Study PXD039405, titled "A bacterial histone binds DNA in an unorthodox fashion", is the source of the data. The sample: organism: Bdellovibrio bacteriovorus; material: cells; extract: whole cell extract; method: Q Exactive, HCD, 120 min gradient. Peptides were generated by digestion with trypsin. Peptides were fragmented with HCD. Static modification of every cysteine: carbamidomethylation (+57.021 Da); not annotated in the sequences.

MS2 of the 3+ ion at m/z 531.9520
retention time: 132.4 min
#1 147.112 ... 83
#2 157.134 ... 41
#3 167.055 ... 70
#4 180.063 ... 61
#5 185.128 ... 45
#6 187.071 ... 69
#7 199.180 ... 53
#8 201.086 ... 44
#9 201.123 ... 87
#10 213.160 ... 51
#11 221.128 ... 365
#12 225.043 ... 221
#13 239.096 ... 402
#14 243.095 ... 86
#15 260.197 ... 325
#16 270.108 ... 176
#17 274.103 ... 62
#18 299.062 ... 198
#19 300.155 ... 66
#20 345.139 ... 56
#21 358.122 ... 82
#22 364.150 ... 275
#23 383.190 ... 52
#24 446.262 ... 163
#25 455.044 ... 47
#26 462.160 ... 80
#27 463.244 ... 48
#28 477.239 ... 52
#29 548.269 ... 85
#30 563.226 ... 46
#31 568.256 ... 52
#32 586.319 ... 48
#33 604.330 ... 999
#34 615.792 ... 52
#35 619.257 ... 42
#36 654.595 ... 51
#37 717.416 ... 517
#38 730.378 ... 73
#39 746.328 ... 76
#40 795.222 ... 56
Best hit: TFDLAESLLASGELK, high
Mods: none | Elemental formula: C71H116N16O25 | Theoretical neutral mass: 1592.8298 Da | Precursor neutral mass: 1592.834 Da
Identified fragments:
147.112 y1
157.134 internal LA-CO
185.128 internal LA
187.071 internal GE
201.086 internal AE
201.123 internal SL
221.128 a2
260.197 y2
274.103 internal SGE
300.155 internal DLA
345.139 internal ASGE
364.150 b3
446.262 y4
477.239 b4
548.269 b5
586.319 y6-H2O
604.330 y6
717.416 y7
746.328 b7-H2O